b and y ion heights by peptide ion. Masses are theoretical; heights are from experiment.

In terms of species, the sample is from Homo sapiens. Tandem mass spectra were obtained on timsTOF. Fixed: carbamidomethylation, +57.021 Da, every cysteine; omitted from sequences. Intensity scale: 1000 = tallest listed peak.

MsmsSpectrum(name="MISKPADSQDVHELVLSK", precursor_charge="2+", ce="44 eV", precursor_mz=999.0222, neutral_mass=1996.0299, peaks={332.1638: (1000, "b3+"), 460.2588: (538, "b4+"), 628.3487: (462, "b6+"), 743.3756: (244, "b7+"), 830.4077: (689, "b8+"), 958.4662: (244, "b9+"), 1369.6958: (302, "y12+"), 1537.7856: (235, "y14+")})

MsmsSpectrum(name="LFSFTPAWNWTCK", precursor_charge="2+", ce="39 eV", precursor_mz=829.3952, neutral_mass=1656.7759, peaks={261.1598: (176, "b2+"), 307.1435: (64, "y2+"), 348.1918: (148, "b3+"), 408.1911: (156, "y3+"), 495.2602: (25, "b4+"), 594.2704: (62, "y4+"), 596.3079: (176, "b5+"), 693.3607: (34, "b6+"), 708.3134: (93, "y5+"), 764.3978: (65, "b7+"), 894.3927: (101, "y6+"), 950.4771: (14, "b8+"), 965.4298: (78, "y7+"), 1062.4825: (1000, "y8+"), 1064.5200: (32, "b9+"), 1163.5303: (203, "y9+"), 1250.5994: (28, "b10+"), 1310.5986: (87, "y10+"), 1351.6470: (19, "b11+"), 1397.6307: (69, "y11+"), 1544.6991: (15, "y12+")})

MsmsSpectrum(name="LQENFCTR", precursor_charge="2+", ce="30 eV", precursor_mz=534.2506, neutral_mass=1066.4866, peaks={242.1499: (165, "b2+"), 276.1666: (267, "y2+"), 371.1925: (575, "b3+"), 436.1973: (120, "y3+"), 485.2354: (267, "b4+"), 583.2657: (432, "y4+"), 632.3038: (233, "b5+"), 697.3086: (560, "y5+"), 792.3345: (290, "b6+"), 826.3512: (1000, "y6+"), 954.4098: (297, "y7+")})

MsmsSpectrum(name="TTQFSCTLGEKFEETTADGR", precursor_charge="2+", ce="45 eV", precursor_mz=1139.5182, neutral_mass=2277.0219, peaks={232.1404: (682, "y2+"), 565.2617: (1000, "b5+"), 620.2998: (527, "y6+"), 725.2923: (591, "b6+"), 749.3424: (364, "y7+"), 826.3400: (1000, "b7+"), 1125.4882: (491, "b10+"), 1282.5909: (382, "y11+")})

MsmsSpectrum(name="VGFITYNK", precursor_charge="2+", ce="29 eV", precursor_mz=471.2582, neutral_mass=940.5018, peaks={261.1557: (854, "y2+"), 304.1656: (182, "b3+"), 417.2496: (234, "b4+"), 424.2191: (849, "y3+"), 518.2973: (148, "b5+"), 525.2667: (613, "y4+"), 638.3508: (821, "y5+"), 681.3607: (184, "b6+"), 785.4192: (478, "y6+"), 795.4036: (182, "b7+"), 842.4407: (1000, "y7+")})

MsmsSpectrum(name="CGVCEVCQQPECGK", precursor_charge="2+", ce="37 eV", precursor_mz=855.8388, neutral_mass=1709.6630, peaks={317.1278: (300, "b3+"), 364.1649: (361, "y3+"), 477.1584: (235, "b4+"), 493.2075: (330, "y4+"), 590.2603: (1000, "y5+"), 606.2010: (152, "b5+"), 705.2695: (257, "b6+"), 718.3188: (569, "y6+"), 846.3774: (565, "y7+"), 865.3001: (330, "b7+"), 993.3587: (530, "b8+"), 1006.4081: (452, "y8+"), 1105.4764: (465, "y9+"), 1121.4172: (235, "b9+"), 1234.5190: (217, "y10+"), 1394.5497: (400, "y11+")})

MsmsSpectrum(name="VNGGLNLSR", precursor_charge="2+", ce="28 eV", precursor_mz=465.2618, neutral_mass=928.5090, peaks={262.1510: (166, "y2+"), 271.1401: (190, "b3+"), 375.2350: (245, "y3+"), 489.2780: (515, "y4+"), 602.3621: (243, "y5+"), 659.3835: (115, "y6+"), 716.4050: (1000, "y7+"), 830.4479: (268, "y8+")})

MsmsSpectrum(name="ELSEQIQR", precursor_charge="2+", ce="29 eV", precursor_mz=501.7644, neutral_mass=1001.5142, peaks={243.1339: (34, "b2+"), 303.1775: (177, "y2+"), 330.1660: (70, "b3+"), 416.2616: (527, "y3+"), 459.2086: (31, "b4+"), 544.3202: (1000, "y4+"), 587.2672: (24, "b5+"), 673.3628: (430, "y5+"), 700.3512: (37, "b6+"), 760.3948: (569, "y6+"), 873.4789: (106, "y7+")})

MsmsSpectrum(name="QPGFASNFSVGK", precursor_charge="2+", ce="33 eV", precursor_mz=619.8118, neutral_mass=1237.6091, peaks={204.1343: (207, "y2+"), 303.2027: (165, "y3+"), 390.2347: (187, "y4+"), 430.2085: (165, "b4+"), 501.2456: (94, "b5+"), 537.3031: (133, "y5+"), 588.2776: (47, "b6+"), 651.3461: (268, "y6+"), 702.3206: (164, "b7+"), 738.3781: (1000, "y7+"), 809.4152: (963, "y8+"), 849.3890: (140, "b8+"), 956.4836: (74, "y9+"), 1013.5051: (233, "y10+"), 1035.4894: (81, "b10+"), 1092.5109: (81, "b11+"), 1110.5579: (62, "y11+")})